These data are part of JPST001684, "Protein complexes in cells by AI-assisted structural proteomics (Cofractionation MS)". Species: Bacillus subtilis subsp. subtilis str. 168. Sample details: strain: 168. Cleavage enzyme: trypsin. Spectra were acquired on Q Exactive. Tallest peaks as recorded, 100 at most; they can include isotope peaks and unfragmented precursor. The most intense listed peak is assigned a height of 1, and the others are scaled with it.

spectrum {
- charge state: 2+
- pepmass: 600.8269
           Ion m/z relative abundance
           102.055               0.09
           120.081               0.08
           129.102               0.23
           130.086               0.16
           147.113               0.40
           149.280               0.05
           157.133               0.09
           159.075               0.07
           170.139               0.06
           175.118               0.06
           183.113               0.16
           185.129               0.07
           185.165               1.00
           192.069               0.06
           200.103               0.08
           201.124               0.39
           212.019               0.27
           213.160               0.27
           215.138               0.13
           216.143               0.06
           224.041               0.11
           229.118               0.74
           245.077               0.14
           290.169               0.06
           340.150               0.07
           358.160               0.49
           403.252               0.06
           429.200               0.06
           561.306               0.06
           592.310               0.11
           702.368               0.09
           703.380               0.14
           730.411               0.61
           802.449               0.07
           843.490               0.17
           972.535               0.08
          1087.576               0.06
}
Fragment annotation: {"229.118": "b2", "730.411": "y6", "358.160": "b3", "147.113": "y1", "201.124": "a2", "129.102": "y1-18", "843.490": "y7", "130.086": "y1-17", "245.077": "DE internal", "592.310": "parent-17(2+)", "102.055": "imm(E)", "157.133": "IA-28 internal", "972.535": "y8", "200.103": "AQ internal", "340.150": "b3-18", "185.129": "IA internal", "429.200": "DEIA internal", "1087.576": "y9", "403.252": "y3", "290.169": "y2"}
Peptide call: LDEIAQQIE(me)K (prob. 90%)
Elemental formula: C52H89N13O19
Precursor mass error: -0.4 ppm
Share of listed intensity explained: 60%
Cleavages seen: 7 of 9
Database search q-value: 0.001
Precursor neutral mass: 1199.639 Da